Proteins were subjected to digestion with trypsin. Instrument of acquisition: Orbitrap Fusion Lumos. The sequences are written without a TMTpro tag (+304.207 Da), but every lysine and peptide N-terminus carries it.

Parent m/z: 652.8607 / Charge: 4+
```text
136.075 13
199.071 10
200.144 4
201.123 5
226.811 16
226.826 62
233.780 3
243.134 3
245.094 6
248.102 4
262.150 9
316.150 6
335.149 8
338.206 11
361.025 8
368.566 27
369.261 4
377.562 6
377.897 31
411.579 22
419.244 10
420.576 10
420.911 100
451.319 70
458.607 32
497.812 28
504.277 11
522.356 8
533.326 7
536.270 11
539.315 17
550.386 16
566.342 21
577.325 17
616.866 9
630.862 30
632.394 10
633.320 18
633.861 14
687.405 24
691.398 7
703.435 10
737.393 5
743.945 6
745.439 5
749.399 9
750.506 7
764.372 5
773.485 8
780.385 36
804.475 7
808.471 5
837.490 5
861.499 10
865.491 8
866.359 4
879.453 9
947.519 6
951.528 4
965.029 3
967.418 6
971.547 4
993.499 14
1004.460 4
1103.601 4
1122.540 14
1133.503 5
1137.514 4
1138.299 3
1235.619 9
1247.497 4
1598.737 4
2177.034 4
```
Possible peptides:
1. KQEHELIENVFELESR (99%)
Modifications: only the fixed ones
Formula: C103[13C]14H188N26[15N]4O36
Monoisotopic mass: 2607.4154 Da
Matched intensity: 46%
Observed mass: 2607.414 Da
Fragment assignments: 262.150 is y2 +SR | 504.277 is y4 +LE | 633.320 is y5 +E | 780.385 is y6 +F | 879.453 is y7 +V | 993.499 is y8 +N | 1122.540 is y9 +E | 1235.619 is y10 +I | 369.261 is b1^2 +K | 497.812 is b3^2 +QE | 566.342 is b4^2 +H | 377.897 is b4^3 | 630.862 is b5^2 +E | 420.911 is b5^3 | 687.405 is b6^2 +L | 458.607 is b6^3 | 743.945 is b7^2 +I | 808.471 is b8^2 +E | 539.315 is b8^3 | 865.491 is b9^2 +N | 577.325 is b9^3 | 243.134 is int EL